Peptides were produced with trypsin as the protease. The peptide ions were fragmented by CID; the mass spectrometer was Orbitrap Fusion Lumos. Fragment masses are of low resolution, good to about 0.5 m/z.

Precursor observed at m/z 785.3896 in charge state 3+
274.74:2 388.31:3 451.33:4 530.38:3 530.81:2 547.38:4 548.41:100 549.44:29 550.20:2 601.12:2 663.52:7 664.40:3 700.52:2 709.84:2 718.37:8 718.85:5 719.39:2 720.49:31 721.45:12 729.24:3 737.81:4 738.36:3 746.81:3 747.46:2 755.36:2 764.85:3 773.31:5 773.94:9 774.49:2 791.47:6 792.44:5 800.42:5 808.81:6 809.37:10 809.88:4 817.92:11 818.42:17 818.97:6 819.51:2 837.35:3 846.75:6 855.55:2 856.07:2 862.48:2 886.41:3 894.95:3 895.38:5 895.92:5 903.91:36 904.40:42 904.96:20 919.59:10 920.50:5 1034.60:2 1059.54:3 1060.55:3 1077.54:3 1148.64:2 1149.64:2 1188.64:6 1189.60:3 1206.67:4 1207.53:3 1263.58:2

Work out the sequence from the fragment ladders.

Precursor neutral mass is 2353.147 Da (m/z 785.3896, charge state 3+).

With water plus a proton (19.018) as the starting point, the y ladder from the C-terminus reads:
y1 451.33: +432.31 = K(+304.21)
y2 548.41: +97.08 = P
y3 663.52: +115.11 = D
y4 720.49: +56.97 = G
y5 791.47: +70.98 = A
y6 862.48: +71.01 = A
y7 919.59: +57.11 = G
y8 1034.60: +115.01 = D
y? 1148.64: +114.04 = a mass that would fit N, or G + G
Delta (MH+ - last y): 1205.51 = residues not identified by this step

Series: b; read from: N-terminus; start: a proton (1.007):
b? 388.31: +387.30 = residues not identified by this step
b? 1077.54: +689.23 = residues not identified by this step
b? 1206.67: +129.13 = E
b? 1263.58: +56.91 = G

Between the cleavages of b 1263.58 and y 1034.60, by the precursor mass: 56.98 = G

Putting the steps together: {387.30}{689.23}EGGDGAAGDPK[TMTpro]. This is not a full sequence.

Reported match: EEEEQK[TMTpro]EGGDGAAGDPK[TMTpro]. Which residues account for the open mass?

EEE weighs 387.128, for the gap of 387.30.
EQK[TMTpro] weighs 689.403, for the gap of 689.23.
Its calculated mass is 2353.153 Da, and the precursor gives 2353.147.

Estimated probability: 99%
Ions assigned: y2++ = 274.74, b3 = 388.31, y1 = 451.33, y2 = 548.41, y2 isotope = 549.44, y3 = 663.52, y3 isotope = 664.40, b10++ = 718.37, y4 = 720.49, y4 isotope = 721.45, y5 = 791.47, b13-NH3++ or b13-H2O++ = 809.37, b13++ = 817.92, y12++ = 855.55, y6 = 862.48, b15++ = 904.40, y7 = 919.59, y7 isotope = 920.50, y8 = 1034.60, b6-H2O = 1059.54, b6-NH3 = 1060.55, b6 = 1077.54, y10 = 1148.64, b7-H2O = 1188.64, b7 = 1206.67, b7 isotope = 1207.53, b8 = 1263.58